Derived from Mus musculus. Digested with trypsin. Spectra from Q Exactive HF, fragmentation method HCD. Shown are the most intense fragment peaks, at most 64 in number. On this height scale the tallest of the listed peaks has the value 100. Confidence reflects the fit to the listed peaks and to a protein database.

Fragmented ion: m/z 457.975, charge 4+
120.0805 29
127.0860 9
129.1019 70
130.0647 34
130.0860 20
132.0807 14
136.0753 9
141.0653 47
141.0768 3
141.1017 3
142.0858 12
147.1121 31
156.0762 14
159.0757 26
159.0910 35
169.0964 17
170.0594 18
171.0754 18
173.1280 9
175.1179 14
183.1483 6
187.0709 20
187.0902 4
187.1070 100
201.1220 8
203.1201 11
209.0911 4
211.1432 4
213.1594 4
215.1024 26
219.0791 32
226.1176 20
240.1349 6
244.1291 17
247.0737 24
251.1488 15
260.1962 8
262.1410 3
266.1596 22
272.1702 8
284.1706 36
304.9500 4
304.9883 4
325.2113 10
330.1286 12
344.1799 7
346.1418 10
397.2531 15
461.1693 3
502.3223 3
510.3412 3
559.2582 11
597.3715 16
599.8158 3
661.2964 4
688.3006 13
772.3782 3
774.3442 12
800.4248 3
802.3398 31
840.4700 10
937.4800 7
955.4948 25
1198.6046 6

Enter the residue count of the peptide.
Residues: 16.

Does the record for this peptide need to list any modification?
Yes: deamidation on N9.

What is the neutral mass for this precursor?
M = (m/z − 1.00728) × 4 = 1827.871 Da.

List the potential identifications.
ADVDMVDKN[+0.9840]GWSLLHK, probability 0.99

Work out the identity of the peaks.
ion	m/z
y(1)	147.1121
y(2)	284.1706
y(3)	397.2531
y(4)	510.3412
y(5)	597.3715
y(7)	840.4700
y(8)	955.4948
y(10)	1198.6046
y(10)(2+)	599.8158
y(13)(2+)	772.3782
b(2)	187.0709
y(1)-H2O	129.1019
y(1)-NH3	130.0860
y(2)-H2O	266.1596
y(8)-H2O	937.4800
a(2)	159.0757
internal-DVD	330.1286
internal-VDM	346.1418
internal-DVDM	461.1693
imm W	159.0910